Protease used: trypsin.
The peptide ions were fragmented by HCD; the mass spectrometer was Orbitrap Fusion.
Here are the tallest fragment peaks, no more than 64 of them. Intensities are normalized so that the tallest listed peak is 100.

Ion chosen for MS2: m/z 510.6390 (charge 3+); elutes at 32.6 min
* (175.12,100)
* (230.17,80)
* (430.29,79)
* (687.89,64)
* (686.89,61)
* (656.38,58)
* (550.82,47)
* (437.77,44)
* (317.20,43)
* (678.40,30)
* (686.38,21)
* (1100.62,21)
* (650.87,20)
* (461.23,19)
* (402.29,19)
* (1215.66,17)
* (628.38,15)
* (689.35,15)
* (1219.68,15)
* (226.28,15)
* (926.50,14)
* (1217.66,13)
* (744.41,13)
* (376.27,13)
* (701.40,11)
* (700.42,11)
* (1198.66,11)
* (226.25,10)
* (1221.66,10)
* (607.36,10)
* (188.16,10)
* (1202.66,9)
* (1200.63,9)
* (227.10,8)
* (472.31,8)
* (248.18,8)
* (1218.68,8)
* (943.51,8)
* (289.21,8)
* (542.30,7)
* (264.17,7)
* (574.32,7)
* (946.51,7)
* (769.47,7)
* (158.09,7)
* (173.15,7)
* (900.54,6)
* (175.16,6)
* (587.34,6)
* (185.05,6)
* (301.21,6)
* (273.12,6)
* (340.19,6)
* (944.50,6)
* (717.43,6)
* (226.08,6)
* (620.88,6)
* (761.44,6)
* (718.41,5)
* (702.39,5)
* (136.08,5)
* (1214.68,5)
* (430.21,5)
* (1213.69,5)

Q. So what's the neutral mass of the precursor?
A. Applying (m/z − 1.00728) × 3 yields 1528.895 Da.

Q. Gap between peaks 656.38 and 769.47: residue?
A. Between the peaks lies a gap of 113.09, matching leucine or isoleucine (L/I), for which the residue mass is 113.08.

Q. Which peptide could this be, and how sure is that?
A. [TMT6plex]-SLPEINK[TMT6plex]DR (confidence 0.99)

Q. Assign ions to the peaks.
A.
y1-NH3 158.09
y1 175.12
internal PE 227.10
tag ion 230.17
y2-NH3 273.12
a1 289.21
b1 317.20
internal LPE 340.19
a2 402.29
b2 430.29
y5 2+ 437.77
internal NK[TMT6plex] 472.31
y7-NH3 2+ 542.30
y7 2+ 550.82
internal NK[TMT6plex]D 587.34
y8 2+ 607.36
b7 2+ 620.88
a4 628.38
b4 656.38
b8 2+ 678.40
internal INK[TMT6plex]D 700.42
y4-NH3 744.41
y4 761.44
b5 769.47
y7 1100.62

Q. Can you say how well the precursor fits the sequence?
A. The error is -1.8 ppm, given a calculated m/z of 510.6399.

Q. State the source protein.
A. HEAT repeat-containing protein 5B (HEATR5B, Q9P2D3), residues 1579 to 1587.

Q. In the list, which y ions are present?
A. y1, y4, y5, y7 and y8.